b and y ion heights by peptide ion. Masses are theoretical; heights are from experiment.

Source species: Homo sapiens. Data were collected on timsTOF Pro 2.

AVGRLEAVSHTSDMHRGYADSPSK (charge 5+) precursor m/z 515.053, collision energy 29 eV
331.198 7 y3
384.182 48 y7++
418.230 30 y4
490.743 39 y9++
533.257 31 y5
561.307 44 b11++
604.294 50 y6
624.793 63 y11++
626.362 55 b6
662.336 71 b13++
682.307 100 y12++
697.399 50 b7
725.823 18 y13++
767.357 22 y7
776.346 58 y14++
824.378 22 y8
844.876 69 y15++
1020.559 71 b10
1250.604 20 y23++

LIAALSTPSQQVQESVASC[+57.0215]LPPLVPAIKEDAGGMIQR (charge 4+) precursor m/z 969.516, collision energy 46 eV
298.213 31 b3
369.250 88 b4
416.262 54 y3
482.334 70 b5
552.777 85 y10++
569.366 31 b6
609.319 52 y11++
670.413 69 b7
693.364 57 y13++
732.382 7 y7
767.466 41 b8
847.967 45 y16++
854.498 27 b9
896.493 91 y17++
953.035 66 y18++
976.452 41 y9
982.557 37 b10
1033.050 42 y19++
1076.566 62 y20++
1104.547 20 y10
1110.615 37 b11
1112.085 100 y21++
1161.619 46 y22++
1209.684 50 b12
1269.656 42 y24++
1333.686 32 y25++
1385.721 43 y13
1466.785 24 b14
1652.885 46 b16

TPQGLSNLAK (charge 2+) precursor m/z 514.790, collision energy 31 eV
218.150 50 y2
327.166 56 b3
384.188 85 b4
445.277 36 y4
497.272 59 b5
532.309 87 y5
584.304 46 b6
645.393 41 y6
698.347 34 b7
702.414 100 y7
811.431 38 b8
830.473 38 y8
927.526 50 y9

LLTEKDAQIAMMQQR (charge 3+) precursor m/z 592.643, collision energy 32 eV
281.642 100 y4++
431.236 35 y3
439.223 35 y7++
450.245 53 b8++
506.787 33 b9++
562.277 62 y4
660.332 35 y11++
693.317 42 y5
700.388 18 b6
724.853 9 y12++
764.354 94 y6
771.425 15 b7
775.377 39 y13++
831.919 24 y14++
877.438 27 y7
899.483 47 b8
1005.497 16 y8
1012.567 28 b9
1076.534 37 y9
1083.604 13 b10
1191.561 23 y10
1319.656 25 y11

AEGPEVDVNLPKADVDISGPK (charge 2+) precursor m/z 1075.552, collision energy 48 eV
244.166 22 y2
484.204 81 b5
501.303 100 y5
583.272 78 b6
698.299 64 b7
715.398 67 y7
1024.495 60 b10
1126.610 66 y11

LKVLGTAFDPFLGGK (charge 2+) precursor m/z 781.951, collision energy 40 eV
341.255 10 b3
454.339 45 b4
612.408 32 b6
618.361 100 y6
733.388 64 y7
880.456 58 y8
945.540 21 b9
1109.563 59 y11
1189.662 12 b11
1222.647 91 y12
1321.715 46 y13

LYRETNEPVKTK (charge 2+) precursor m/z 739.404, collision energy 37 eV
248.160 100 y2
376.255 90 y3
572.377 80 y5
777.389 65 b6
815.462 41 y7
906.432 66 b7
1003.484 51 b8
1102.553 74 b9
1230.648 8 b10

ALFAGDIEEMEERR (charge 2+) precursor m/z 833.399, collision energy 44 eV
331.220 100 y2
332.197 79 b3
460.255 69 b5
460.263 63 y3
575.282 57 b6
589.305 52 y4
720.346 10 y5
849.388 71 y6
978.431 56 y7
1077.492 48 b10
1206.535 10 b11
1263.563 38 y10
1481.669 26 y12

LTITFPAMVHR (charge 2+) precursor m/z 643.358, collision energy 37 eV
312.178 12 y2
429.271 82 b4
613.324 54 y5
710.377 100 y6
857.445 75 y7
958.493 49 y8
1071.577 52 y9

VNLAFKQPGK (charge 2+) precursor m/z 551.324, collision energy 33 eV
204.134 31 y2
214.119 27 b2
301.187 8 y3
327.203 24 b3
398.240 35 b4
429.246 26 y4
545.308 30 b5
557.341 32 y5
673.403 19 b6
704.409 66 y6
775.446 100 y7
801.462 17 b7
888.530 47 y8
898.515 13 b8
955.536 28 b9
1002.573 41 y9